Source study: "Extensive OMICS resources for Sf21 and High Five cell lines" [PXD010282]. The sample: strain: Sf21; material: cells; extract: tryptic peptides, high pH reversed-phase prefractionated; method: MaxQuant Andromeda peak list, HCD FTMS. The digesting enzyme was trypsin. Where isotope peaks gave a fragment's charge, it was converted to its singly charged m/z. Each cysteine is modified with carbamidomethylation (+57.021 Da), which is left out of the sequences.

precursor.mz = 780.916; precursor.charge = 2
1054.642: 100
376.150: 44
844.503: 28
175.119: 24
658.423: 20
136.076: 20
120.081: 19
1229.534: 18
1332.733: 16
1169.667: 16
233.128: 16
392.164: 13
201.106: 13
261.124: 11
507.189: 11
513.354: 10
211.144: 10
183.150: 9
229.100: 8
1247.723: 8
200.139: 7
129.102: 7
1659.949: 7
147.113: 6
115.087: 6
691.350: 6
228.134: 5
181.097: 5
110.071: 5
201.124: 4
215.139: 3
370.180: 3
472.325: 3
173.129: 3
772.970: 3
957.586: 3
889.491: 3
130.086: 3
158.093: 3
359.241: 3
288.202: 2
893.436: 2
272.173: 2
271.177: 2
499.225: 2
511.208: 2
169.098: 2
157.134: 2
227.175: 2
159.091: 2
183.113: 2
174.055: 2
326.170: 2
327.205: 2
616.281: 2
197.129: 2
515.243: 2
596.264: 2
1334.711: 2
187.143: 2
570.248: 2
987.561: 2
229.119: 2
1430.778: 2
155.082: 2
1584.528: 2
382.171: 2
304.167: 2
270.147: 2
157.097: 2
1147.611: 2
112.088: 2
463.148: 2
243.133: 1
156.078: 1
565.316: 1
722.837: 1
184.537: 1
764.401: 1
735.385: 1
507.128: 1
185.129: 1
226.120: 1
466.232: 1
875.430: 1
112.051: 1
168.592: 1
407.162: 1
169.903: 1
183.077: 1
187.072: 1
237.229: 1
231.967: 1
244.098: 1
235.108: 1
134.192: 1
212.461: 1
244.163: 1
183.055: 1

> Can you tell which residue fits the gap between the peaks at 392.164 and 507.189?
The residue matching the gap of 115.025 is aspartate (D), residue mass 115.027.

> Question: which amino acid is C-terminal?
Arginine, written R.

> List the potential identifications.
MPYDPLWSVIAIR 0.99

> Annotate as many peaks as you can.
175.119 = y(1) +R, 288.202 = y(2) +I, 359.241 = y(3) +A, 472.325 = y(4) +I, 658.423 = y(6) +SV, 844.503 = y(7) +W, 957.586 = y(8) +L, 1054.642 = y(9) +P, 1169.667 = y(10) +D, 1332.733 = y(11) +Y, 229.100 = b(2) +MP, 392.164 = b(3) +Y, 507.189 = b(4) +D, 158.093 = y(1)-NH3, 271.177 = y(2)-NH3, 201.106 = a(2), 157.134 = int IA-CO, 183.150 = int PL-CO, 185.129 = int IA, 211.144 = int PL, 233.128 = int PY-CO, 261.124 = int PY, 326.170 = int DPL, 376.150 = int PYD, 112.088 = R-NH3 immonium, 136.076 = Y immonium, 159.091 = W immonium

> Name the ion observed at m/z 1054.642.
m/z 1054.642 is due to y(9), that is, the last 9 residues (PLWSVIAIR), charge 1+.

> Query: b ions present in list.
b2, b3 and b4.

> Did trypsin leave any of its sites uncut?
Missed sites: 0.